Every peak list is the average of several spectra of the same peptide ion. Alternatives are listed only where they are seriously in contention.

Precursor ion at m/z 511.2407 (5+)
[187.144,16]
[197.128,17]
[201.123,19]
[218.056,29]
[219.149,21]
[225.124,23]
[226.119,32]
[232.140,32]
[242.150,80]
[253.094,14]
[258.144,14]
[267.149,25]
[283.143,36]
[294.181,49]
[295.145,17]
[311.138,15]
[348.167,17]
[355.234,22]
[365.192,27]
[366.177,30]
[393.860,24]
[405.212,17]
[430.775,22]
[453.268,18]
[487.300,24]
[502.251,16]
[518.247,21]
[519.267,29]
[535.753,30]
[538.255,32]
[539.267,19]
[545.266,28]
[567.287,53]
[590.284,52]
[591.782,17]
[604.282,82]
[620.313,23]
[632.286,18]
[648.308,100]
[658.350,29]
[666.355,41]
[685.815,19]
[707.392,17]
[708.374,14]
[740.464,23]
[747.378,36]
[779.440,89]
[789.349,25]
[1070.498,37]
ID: Q[-17.0265]PRPGEVHGEHYFFVNHDEFK (secure, 99%)
Elemental formula: C118H158N32O33; Calculated mass: 2551.1669 Da; Matched intensity: 41%; From protein: Guanylate kinase (gmk, P60546); Position in protein: 43-63; Species: Escherichia coli; Order not shown by the fragments: Q1-R3, P4-G5, H8-E10, F14-V15, N16-H17, D18-E19, F20-K21
Peak assignments:
294.181 y2 +FK
538.255 y4 +DE
789.349 y6 +NH
518.247 y8^2 +FV
591.782 y9^2 +F
365.192 b3 +Q[-17.0265]PR
519.267 b5 +PG
648.308 b6 +E
747.378 b7 +V
1070.498 b10 +HGE
535.753 b10^2
604.282 b11^2 +H
685.815 b12^2 +Y
405.212 y3-H2O
348.167 b3-NH3
620.313 a6
366.177 EVH internal
539.267 y4 13C

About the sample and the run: Taxon: Escherichia coli. Fragmented by HCD.